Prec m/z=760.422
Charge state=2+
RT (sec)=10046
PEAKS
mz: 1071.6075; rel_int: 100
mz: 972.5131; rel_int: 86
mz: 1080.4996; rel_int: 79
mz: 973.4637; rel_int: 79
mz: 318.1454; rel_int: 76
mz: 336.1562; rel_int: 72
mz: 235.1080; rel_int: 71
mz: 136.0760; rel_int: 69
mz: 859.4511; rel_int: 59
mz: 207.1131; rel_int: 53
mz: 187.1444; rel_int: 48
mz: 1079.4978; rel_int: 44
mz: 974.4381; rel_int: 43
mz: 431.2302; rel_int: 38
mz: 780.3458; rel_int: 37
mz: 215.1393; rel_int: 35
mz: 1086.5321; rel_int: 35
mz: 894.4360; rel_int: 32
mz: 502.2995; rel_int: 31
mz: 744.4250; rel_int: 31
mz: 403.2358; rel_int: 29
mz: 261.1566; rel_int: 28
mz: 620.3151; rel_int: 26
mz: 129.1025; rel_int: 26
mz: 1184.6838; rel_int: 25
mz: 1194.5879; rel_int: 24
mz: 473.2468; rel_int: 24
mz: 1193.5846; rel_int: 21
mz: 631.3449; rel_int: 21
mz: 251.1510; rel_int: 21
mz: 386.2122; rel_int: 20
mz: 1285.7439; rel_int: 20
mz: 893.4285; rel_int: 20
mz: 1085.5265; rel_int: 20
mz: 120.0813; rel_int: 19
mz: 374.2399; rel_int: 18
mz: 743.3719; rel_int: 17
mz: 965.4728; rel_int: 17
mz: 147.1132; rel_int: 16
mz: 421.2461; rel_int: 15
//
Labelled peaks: 147.1132 y1 | 261.1566 y2 | 374.2399 y3 | 502.2995 y4 | 631.3449 y5 | 744.4250 y6 | 859.4511 y7 | 1071.6075 y9 | 1184.6838 y10 | 1285.7439 y11 | 235.1080 b2 | 336.1562 b3 | 129.1025 y1-H2O | 318.1454 b3-H2O | 431.2302 b4-H2O | 207.1131 a2 | 187.1444 internal-TI-CO | 215.1393 internal-TI | 136.0760 immonium Y
Matches:
- YATIVLDLEQLNK - 99%
Modifications: none
Elemental formula: C69H114N16O22
Neutral mass: 1518.829 Da

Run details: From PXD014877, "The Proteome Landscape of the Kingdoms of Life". Sample details: organism: Gallus gallus; fraction: high-pH fraction 7. The proteins were cleaved with trypsin. The mass spectrometer used was Q Exactive, with HCD as the fragmentation method.